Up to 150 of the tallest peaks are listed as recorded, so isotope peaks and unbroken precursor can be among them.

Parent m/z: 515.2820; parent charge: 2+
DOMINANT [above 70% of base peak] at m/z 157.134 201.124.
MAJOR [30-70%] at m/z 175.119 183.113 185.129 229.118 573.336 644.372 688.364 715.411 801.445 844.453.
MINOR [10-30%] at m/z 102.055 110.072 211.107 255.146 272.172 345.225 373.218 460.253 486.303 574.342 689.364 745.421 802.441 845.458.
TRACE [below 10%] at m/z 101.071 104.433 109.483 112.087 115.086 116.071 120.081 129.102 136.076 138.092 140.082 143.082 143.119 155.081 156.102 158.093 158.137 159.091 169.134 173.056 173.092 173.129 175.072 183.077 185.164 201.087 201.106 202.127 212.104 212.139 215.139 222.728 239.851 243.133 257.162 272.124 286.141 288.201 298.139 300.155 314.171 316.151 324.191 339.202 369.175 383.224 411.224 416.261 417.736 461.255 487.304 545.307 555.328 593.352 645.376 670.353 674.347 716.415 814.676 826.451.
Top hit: EVLDSLTPR
Chance of being right: 0.99
Next best: none close
Chemical formula: C44H76N12O16
Explained intensity: 43%
Bonds covered: 7 of 8
Taxon: Bordetella bronchiseptica
Observed mass: 1028.549 Da
Fragment ions:
175.12,y1
272.17,y2
373.22,y3
486.30,y4
573.34,y5
688.36,y6
801.45,y7
229.12,b2
158.09,y1-NH3
255.15,y2-NH3
555.33,y5-H2O
670.35,y6-H2O
211.11,b2-H2O
324.19,b3-H2O
102.06,a1
201.12,a2
215.14,internal-LT
298.14,internal-LDS-H2O
316.15,internal-LDS
112.09,imm. R-NH3
202.13,a2 isotope
487.30,y4 isotope
574.34,y5 isotope
689.36,y6 isotope
Likely interfering peptide: ALEAAIDAVR (2+, m/z 514.79): b2 185.13, b3 314.17, y3 345.23, y4 460.25, y6 644.37, y7 715.41, y8 844.45

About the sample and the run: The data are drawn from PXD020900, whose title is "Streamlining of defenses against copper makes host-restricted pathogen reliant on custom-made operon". Sample origin: Bordetella bronchiseptica. The digest was prepared with trypsin. The instrument was Q Exactive.